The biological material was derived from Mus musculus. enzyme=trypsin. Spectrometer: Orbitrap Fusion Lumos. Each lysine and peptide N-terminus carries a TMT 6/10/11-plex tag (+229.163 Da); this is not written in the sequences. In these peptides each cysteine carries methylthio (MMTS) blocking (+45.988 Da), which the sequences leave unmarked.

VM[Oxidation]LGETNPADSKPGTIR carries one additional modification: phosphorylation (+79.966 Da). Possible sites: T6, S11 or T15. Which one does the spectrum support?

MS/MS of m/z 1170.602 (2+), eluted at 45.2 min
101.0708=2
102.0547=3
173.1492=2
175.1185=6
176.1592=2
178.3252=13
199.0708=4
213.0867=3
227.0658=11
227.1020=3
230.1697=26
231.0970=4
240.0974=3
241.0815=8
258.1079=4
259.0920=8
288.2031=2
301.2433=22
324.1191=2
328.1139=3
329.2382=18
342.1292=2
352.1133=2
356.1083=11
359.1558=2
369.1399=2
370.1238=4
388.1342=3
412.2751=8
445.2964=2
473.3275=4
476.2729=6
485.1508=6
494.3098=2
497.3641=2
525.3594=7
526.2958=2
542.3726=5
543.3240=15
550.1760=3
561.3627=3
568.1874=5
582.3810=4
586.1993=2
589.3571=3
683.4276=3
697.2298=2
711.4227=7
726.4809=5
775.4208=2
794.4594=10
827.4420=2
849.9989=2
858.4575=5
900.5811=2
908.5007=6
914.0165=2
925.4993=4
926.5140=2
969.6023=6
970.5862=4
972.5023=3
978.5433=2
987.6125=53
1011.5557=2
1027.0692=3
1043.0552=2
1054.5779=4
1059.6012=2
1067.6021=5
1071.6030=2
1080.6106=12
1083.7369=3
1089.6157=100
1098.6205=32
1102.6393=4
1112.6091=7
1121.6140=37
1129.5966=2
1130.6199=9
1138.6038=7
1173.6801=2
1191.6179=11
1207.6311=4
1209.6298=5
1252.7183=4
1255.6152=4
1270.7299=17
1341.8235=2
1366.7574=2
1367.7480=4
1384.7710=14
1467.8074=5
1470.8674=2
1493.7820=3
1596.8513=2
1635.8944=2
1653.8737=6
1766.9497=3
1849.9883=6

Compatible with y7 at 987.6125, y10 at 1270.7299 and y11 at 1384.7710: T6. Not compatible: S11. Looking at y5 at 543.3240, y7 at 987.6125 and y10 at 1270.7299, the match is with T6, not with T15. T6 is the site: VM[Oxidation]LGET[Phospho]NPADSKPGTIR.

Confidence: 99%
Ion assignments: {"102.0547": "imm. E", "175.1185": "y1", "230.1697": "cleaved tag", "288.2031": "y2", "301.2433": "a1", "329.2382": "b1", "412.2751": "b2-CH4SO", "476.2729": "b2", "525.3594": "b3-CH4SO", "526.2958": "y5-NH3", "543.3240": "y5", "561.3627": "a3", "582.3810": "b4-CH4SO", "589.3571": "b3", "711.4227": "b5-CH4SO", "775.4208": "b5", "827.4420": "y14-H3PO4++", "858.4575": "b6-H3PO4", "900.5811": "y6", "969.6023": "y7-H2O", "970.5862": "y7-NH3", "972.5023": "b7-H3PO4", "987.6125": "y7", "1102.6393": "y8", "1121.6140": "precursor-H3PO4++", "1138.6038": "precursor-CH4SO++", "1173.6801": "y9", "1252.7183": "y10-H2O", "1255.6152": "b10-H3PO4", "1270.7299": "y10", "1366.7574": "y11-H2O", "1367.7480": "y11-NH3", "1384.7710": "y11", "1467.8074": "y12-H3PO4", "1596.8513": "y13-H3PO4", "1653.8737": "y14-H3PO4", "1766.9497": "y15-H3PO4"}